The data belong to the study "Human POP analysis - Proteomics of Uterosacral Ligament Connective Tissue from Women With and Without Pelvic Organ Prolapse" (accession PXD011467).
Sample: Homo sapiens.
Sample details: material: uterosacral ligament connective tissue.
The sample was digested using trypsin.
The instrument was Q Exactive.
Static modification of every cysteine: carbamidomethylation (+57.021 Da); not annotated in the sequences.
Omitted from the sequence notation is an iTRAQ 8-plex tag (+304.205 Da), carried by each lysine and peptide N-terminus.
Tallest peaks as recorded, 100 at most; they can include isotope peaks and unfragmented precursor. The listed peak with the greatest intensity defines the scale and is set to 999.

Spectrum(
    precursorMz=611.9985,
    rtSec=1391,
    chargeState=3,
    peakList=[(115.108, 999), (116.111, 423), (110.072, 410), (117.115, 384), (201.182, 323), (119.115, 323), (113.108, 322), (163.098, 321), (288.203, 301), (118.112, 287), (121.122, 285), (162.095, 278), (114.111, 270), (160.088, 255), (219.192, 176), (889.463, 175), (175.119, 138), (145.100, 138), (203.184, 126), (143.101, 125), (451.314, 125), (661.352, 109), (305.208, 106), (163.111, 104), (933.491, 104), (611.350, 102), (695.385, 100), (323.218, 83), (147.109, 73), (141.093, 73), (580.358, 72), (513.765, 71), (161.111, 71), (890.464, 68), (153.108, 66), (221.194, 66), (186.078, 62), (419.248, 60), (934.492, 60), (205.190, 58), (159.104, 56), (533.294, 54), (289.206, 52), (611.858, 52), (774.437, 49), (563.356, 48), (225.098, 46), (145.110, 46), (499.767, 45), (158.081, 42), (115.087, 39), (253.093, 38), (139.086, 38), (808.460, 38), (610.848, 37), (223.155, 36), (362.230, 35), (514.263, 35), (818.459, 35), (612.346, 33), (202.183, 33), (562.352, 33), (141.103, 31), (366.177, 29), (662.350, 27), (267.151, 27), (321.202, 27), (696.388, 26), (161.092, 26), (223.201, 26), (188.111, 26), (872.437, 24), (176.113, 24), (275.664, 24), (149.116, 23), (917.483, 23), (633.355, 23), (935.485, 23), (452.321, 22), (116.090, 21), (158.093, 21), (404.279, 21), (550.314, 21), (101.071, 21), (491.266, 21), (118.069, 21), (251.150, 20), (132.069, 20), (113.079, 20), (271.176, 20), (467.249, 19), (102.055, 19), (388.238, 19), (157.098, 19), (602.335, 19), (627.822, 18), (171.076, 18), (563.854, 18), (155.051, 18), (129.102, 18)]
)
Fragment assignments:
ion	m/z
y1 +K	451.314
y2 +E	580.358
y3 +D	695.385
y4 +I	808.460
b1 +N	419.248
b2 +N	533.294
b3 +Q	661.352
b4 +I	774.437
b5 +D	889.463
b6^2 +H	513.765
b8^2 +ID	627.822
y2-H2O	562.352
b5-NH3	872.437
a3	633.355
IDH internal	366.177
imm Q	101.071
imm E	102.055
imm H	110.072
tag ion	305.208
reporter	113.108
reporter	114.111
reporter	115.108
reporter	116.111
reporter	117.115
reporter	118.112
reporter	119.115
reporter	121.122
y1 iso1	452.321
b6^2 iso1	514.263
b3 iso1	662.350
y3 iso1	696.388
b5 iso1	890.464
Candidates: {"NNQIDHIDEK": "confident, 99%"}
Molecular formula: C64[13C]14H128N22[15N]2O26
Mass error: -5.7 ppm
Bonds covered: 9 of 9
Precursor neutral mass: 1832.974 Da